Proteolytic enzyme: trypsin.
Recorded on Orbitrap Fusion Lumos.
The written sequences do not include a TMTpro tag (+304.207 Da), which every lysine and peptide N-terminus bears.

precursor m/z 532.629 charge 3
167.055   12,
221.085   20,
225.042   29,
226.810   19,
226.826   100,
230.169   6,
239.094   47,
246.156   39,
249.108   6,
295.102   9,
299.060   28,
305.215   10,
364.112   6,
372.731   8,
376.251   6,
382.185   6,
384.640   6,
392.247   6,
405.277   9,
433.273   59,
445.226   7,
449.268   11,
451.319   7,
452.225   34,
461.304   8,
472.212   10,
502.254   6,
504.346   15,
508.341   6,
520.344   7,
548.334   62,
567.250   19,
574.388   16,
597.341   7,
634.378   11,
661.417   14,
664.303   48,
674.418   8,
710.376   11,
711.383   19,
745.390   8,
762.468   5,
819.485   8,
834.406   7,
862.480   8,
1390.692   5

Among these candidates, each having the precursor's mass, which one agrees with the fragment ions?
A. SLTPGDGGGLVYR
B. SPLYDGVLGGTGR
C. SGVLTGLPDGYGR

C. Series b and y, matched ions: 1 for A, 1 for B and 10 for C.

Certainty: high, 99%
Matched peaks:
b3: 548.334
y6: 664.303
y4: 452.225
y5: 567.250
b4: 661.417
b2: 449.268
intact tag: 305.215
b6: 819.485
a3: 520.344
y8: 834.406
b1: 392.247
b5: 762.468